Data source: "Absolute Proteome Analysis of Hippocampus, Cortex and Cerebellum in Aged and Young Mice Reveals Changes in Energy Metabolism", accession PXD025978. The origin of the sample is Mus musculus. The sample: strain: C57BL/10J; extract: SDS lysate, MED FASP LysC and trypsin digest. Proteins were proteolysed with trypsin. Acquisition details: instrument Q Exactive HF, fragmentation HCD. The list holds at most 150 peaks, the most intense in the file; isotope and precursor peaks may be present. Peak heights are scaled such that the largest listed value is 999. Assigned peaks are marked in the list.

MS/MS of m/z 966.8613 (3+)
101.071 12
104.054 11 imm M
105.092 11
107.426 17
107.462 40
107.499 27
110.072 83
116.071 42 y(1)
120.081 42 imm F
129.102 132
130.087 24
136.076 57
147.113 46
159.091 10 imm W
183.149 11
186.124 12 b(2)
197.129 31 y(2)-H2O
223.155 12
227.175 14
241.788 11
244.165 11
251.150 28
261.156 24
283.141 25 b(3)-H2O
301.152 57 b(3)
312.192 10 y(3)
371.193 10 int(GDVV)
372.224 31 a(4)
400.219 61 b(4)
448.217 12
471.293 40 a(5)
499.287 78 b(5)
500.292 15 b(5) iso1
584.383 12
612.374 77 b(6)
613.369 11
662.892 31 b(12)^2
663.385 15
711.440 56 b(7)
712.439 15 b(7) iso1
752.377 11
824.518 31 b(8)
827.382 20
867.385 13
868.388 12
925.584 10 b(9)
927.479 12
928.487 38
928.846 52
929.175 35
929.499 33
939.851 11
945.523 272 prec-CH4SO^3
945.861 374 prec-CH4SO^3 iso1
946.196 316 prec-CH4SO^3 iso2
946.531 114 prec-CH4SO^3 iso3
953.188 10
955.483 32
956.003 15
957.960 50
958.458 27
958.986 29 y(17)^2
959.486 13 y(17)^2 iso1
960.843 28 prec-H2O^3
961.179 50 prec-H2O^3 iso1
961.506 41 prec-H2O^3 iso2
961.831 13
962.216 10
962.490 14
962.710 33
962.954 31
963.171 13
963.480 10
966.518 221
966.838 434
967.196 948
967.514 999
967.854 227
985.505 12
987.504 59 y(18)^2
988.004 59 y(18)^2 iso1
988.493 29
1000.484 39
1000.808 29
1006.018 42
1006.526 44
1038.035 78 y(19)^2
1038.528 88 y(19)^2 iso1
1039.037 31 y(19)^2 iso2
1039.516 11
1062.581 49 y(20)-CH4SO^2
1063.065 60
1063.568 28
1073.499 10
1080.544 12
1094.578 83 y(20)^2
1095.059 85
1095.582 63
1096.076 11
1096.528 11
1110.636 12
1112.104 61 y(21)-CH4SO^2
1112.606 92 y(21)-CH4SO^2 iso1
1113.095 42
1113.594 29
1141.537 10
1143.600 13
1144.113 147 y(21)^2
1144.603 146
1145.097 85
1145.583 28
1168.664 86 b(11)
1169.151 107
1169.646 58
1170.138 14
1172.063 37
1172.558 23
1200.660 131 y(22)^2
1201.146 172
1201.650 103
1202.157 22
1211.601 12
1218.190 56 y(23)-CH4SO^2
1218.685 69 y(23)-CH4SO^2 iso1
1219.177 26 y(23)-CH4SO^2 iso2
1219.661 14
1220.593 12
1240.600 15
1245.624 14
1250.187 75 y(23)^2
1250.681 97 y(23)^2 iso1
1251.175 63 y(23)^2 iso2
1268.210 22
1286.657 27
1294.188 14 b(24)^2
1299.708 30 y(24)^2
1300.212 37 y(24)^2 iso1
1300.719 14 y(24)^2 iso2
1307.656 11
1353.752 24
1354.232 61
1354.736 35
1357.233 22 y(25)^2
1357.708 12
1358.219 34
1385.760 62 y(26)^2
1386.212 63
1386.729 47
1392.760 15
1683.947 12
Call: KGDVVIVLTGWRPGSGFTNTM(+15.99)RVVPVP, probability 0.99
PTMs: oxidation on M21 | Cleavages seen: 14 of 26 | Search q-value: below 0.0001 | Protein: Pyruvate kinase PKM (Pkm, P52480) | Location: 505-531 | Protein's organism: Mus musculus | Observed mass: 2897.562 Da